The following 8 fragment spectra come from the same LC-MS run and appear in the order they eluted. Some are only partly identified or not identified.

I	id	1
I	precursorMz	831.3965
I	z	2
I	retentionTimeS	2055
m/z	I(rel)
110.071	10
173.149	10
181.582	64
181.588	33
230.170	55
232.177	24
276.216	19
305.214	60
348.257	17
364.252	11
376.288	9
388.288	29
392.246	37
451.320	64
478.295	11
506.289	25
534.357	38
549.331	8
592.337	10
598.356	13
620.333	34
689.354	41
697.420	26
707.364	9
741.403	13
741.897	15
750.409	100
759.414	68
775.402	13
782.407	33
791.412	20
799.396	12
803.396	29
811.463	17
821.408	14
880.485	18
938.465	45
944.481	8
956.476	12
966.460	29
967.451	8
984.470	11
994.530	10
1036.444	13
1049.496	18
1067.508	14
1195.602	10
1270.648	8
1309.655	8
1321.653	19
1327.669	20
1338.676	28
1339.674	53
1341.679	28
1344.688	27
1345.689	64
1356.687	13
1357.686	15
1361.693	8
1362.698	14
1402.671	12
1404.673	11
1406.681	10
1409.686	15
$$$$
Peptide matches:
  [+304.2071]-SNNS[+79.9663]NYM[+15.9949]K[+304.2071] | 80%
  [+304.2071]-SNNSNY[+79.9663]M[+15.9949]K[+304.2071] | 15%
Species: Plasmodium falciparum
Labelled peaks (best match): 451.320 y1; 305.214 tag ion; 689.354 b4-98; 534.357 y2-64; 392.246 b1; 620.333 b3; 782.407 precursor-98^2; 966.460 b6-98; 803.396 b5-98; 697.420 y3-64; 506.289 b2; 811.463 y4-64; 598.356 y2; 799.396 precursor-64^2; 364.252 a1; 478.295 a2; 592.337 a3; 944.481 y5-98

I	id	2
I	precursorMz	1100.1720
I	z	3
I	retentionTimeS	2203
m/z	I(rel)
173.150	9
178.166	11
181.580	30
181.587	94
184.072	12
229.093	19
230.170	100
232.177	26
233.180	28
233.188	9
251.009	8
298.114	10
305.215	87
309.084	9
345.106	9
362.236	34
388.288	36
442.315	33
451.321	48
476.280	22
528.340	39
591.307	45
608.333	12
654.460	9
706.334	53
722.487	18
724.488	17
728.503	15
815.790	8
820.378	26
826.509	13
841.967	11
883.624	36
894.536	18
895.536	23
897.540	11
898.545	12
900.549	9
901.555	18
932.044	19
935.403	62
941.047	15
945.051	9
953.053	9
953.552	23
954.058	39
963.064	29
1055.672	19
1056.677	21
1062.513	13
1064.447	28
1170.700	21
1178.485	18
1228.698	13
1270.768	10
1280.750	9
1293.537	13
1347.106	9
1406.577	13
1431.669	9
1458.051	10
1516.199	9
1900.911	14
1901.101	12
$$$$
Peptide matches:
  [+304.2071]-GNDDNDENNNNS[+79.9663]NNNVDGDK[+304.2071]K[+304.2071] | 99%
Chemical formula: C109[13C]21H208N35[15N]6O56P | Precursor mass error: -0.3 ppm | Species: Plasmodium falciparum
Labelled peaks: 305.215 tag ion; 935.403 b6; 706.334 b4; 451.321 y1; 591.307 b3; 528.340 y4^2; 883.624 y2; 362.236 b1; 442.315 y2^2; 1064.447 b7; 820.378 b5; 476.280 b2; 1170.700 y5; 1056.677 y4 M+1; 1055.672 y4; 1178.485 b8; 1406.577 b10; 345.106 int(NDD)

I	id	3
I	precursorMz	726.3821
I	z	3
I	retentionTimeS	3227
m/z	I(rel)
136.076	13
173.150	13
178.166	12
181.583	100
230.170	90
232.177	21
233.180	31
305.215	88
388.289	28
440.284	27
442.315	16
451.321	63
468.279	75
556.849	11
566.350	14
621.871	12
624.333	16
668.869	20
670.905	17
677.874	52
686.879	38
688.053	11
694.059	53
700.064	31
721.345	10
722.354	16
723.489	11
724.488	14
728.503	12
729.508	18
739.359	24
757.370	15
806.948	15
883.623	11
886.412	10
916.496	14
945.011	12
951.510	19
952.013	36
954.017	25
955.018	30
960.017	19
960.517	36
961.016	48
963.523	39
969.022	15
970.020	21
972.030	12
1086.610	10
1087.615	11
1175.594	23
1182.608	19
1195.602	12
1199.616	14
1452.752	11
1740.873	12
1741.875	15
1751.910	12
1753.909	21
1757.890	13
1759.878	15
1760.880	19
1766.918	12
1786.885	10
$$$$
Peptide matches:
  [+304.2071]-YSS[+79.9663]DVENDK[+304.2071]K[+304.2071] | 70%
  [+304.2071]-YS[+79.9663]SDVENDK[+304.2071]K[+304.2071] | 30%
Species: Plasmodium falciparum
Labelled peaks (best match): 305.215 tag ion; 468.279 b1; 451.321 y1; 440.284 a1; 739.359 b4-98; 670.905 y6^2; 442.315 y2^2; 624.333 b3-98; 136.076 immonium Y; 883.623 y2; 556.849 y4^2

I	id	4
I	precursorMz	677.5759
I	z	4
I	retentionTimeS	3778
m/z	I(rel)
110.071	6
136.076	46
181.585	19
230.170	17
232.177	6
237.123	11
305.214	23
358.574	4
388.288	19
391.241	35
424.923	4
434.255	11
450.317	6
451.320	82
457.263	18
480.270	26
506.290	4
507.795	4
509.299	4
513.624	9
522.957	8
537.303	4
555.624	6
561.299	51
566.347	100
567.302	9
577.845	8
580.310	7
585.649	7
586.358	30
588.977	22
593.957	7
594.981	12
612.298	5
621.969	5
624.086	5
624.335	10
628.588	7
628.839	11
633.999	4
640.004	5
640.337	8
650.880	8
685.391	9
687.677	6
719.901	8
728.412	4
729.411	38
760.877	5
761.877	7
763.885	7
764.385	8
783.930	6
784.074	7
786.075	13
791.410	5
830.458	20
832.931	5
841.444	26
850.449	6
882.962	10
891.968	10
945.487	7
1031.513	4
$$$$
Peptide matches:
  [+304.2071]-RK[+304.2071]YDES[+79.9663]S[+79.9663]QDTYDK[+304.2071] | 98%
Chemical formula: C92[13C]21H180N22[15N]6O43P2 | Precursor mass error: -0.6 ppm | Species: Plasmodium falciparum
Labelled peaks: 566.347 y2; 451.320 y1; 136.076 immonium Y; 729.411 y3; 391.241 b4^3; 586.358 b4^2; 305.214 tag ion; 830.458 y4; 434.255 b5^3; 685.391 b6-98^2; 577.845 b4-17^2; 650.880 b5^2; 945.487 y5

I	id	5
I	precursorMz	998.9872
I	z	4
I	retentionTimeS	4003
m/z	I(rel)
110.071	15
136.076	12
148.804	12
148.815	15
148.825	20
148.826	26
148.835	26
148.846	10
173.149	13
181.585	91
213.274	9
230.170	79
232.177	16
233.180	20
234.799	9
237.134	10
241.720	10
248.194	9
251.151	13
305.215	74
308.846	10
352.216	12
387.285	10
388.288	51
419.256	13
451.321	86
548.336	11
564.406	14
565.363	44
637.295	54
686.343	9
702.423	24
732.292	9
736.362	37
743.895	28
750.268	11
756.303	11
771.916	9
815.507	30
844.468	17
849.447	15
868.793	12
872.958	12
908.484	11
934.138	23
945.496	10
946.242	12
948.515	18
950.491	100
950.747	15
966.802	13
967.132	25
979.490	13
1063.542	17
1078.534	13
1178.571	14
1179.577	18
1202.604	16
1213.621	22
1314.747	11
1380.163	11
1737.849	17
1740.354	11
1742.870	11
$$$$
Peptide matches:
  [+304.2071]-C[+57.0215]GDVIVDDK[+304.2071]NGS[+79.9663]DK[+304.2071]DS[+79.9663]GNNDIHNK[+304.2071] | 90%
Chemical formula: C135[13C]28H268N38[15N]8O62P2S | Precursor mass error: +1.7 ppm | Species: Plasmodium falciparum
Labelled peaks: 451.321 y1; 305.215 tag ion; 637.295 b3; 565.363 y2; 736.362 b4; 815.507 y4; 702.423 y3; 1179.577 b8 M+1; 948.515 b6; 1063.542 b7; 110.071 immonium H; 849.447 b5; 1178.571 b8; 548.336 y2-17

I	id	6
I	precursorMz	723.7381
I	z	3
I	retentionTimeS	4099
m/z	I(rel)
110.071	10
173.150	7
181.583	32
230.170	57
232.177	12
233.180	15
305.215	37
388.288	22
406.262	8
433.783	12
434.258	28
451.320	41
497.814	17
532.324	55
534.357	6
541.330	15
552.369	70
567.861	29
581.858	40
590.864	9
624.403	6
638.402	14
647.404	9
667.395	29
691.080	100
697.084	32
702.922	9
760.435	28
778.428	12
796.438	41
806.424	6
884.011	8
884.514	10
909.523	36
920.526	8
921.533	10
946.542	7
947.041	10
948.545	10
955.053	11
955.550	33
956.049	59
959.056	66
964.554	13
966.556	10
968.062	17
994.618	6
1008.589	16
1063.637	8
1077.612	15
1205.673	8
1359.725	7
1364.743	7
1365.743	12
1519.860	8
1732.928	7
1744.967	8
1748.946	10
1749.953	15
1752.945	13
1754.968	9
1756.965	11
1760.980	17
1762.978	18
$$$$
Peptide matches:
  [+304.2071]-EK[+304.2071]QS[+79.9663]VIEDTK[+304.2071] | 99%
Chemical formula: C73[13C]21H161N16[15N]6O32P | Precursor mass error: +0.6 ppm | Species: Plasmodium falciparum
Labelled peaks: 691.080 precursor-98^3; 552.369 y2; 532.324 b4-98^2; 451.320 y1; 796.438 y4; 581.858 b5-98^2; 305.215 tag ion; 909.523 y5; 667.395 y3; 434.258 b1; 760.435 b8-98^2; 497.814 b3^2; 1008.589 y6; 1077.612 y7-98; 638.402 b6-98^2; 433.783 b2^2; 778.428 y4-18; 702.922 b7-98^2; 406.262 a1; 1063.637 b4-98; 1519.860 b8-98; 1205.673 y8-98; 994.618 b3; 534.357 y2-18

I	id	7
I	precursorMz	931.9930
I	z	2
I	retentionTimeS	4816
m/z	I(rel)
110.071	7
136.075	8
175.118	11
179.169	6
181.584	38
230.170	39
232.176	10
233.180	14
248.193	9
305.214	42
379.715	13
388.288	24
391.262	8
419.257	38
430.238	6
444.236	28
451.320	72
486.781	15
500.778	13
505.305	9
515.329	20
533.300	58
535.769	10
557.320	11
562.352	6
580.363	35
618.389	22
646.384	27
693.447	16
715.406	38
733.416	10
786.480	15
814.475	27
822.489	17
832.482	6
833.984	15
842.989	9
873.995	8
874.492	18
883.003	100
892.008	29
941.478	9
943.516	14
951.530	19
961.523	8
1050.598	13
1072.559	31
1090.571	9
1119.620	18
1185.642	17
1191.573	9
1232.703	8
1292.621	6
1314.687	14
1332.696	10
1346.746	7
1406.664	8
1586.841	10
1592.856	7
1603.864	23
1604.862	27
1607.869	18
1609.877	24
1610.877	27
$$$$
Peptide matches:
  [+304.2071]-NNIS[+79.9663]VEEIEK[+304.2071] | 99%
Chemical formula: C65[13C]14H134N15[15N]4O29P | Precursor mass error: +1.7 ppm | Species: Plasmodium falciparum
Labelled peaks: 883.003 precursor-98^2; 451.320 y1; 533.300 b2; 305.214 tag ion; 715.406 b4-98; 419.257 b1; 580.363 y2; 1072.559 b7-98; 814.475 b5-98; 646.384 b3; 618.389 a3; 951.530 y5; 1119.620 y7-98; 822.489 y4; 1185.642 b8-98; 693.447 y3; 943.516 b6-98; 1314.687 b9-98; 1050.598 y6; 505.305 a2; 1232.703 y8-98; 391.262 a1; 1346.746 y9-98; 562.352 y2-18

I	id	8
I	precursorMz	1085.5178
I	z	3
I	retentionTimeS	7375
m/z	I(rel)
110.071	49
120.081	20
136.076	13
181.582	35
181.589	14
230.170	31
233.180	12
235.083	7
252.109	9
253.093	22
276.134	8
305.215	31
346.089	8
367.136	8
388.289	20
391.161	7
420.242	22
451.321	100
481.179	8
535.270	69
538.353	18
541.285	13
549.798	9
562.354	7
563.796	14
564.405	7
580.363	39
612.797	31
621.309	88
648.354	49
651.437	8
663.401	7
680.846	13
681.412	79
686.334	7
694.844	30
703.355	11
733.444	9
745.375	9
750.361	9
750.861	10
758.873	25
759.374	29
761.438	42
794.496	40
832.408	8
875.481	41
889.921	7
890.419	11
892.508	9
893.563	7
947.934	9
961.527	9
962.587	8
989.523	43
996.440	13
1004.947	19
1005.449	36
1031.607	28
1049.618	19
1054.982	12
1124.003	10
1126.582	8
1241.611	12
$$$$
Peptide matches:
  [+304.2071]-DDLLNNHDFQFDDDVSS[+79.9663]VITEK[+304.2071] | 85%
  [+304.2071]-DDLLNNHDFQFDDDVS[+79.9663]SVITEK[+304.2071] | 15%
Chemical formula: C126[13C]14H215N30[15N]4O52P | Precursor mass error: +0.1 ppm | Species: Plasmodium falciparum
Labelled peaks (best match): 451.321 y1; 621.309 b8^2; 681.412 y3; 535.270 b2; 648.354 b3; 110.071 immonium H; 989.523 b6; 761.438 b4; 875.481 b5; 794.496 y4; 580.363 y2; 1005.449 b14^2 M+1; 305.215 tag ion; 612.797 b8-17^2; 694.844 b9^2; 759.374 b10^2 M+1; 758.873 b10^2; 253.093 int(HD); 420.242 b1; 120.081 immonium F; 1004.947 b14^2; 1049.618 y7-98; 563.796 b7^2; 996.440 b14-17^2; 1241.611 b8; 890.419 b12^2 M+1; 750.861 b10-17^2 M+1; 252.109 int(NH); 750.361 b10-17^2; 961.527 a6; 733.444 a4; 367.136 int(NHD); 481.179 int(NNHD); 1126.582 b7; 962.587 y6-98; 276.134 int(FQ); 346.089 int(DDD); 832.408 b11^2; 686.334 b9-17^2; 889.921 b12^2; 562.354 y2-18; 391.161 int(DFQ); 893.563 y5; 663.401 y3-18

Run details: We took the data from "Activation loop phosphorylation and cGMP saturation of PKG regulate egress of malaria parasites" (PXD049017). The origin of the sample is Plasmodium falciparum 3D7. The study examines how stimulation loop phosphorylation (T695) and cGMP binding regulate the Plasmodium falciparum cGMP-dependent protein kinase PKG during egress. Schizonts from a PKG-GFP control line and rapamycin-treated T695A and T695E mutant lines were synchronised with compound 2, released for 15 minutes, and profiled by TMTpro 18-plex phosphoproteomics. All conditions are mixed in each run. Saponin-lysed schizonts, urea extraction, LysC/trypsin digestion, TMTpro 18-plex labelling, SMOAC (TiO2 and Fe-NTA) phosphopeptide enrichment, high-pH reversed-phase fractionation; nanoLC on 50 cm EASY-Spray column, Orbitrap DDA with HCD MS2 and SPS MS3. Recorded for this sample: strain: 3D7; material: schizonts; treatment: compound 2 for 2 h then washout for 15 min; extract: phosphopeptides (SMOAC TiO2 and Fe-NTA), high pH reversed-phase fraction; tmt mix: PKG-GFP control, pkg T695A and pkg T695E lines (rapamycin treated), 3 biological x 2 technical replicates; fraction: 4. Protease: trypsin. Mass spectrometer Orbitrap Eclipse, fragmentation HCD.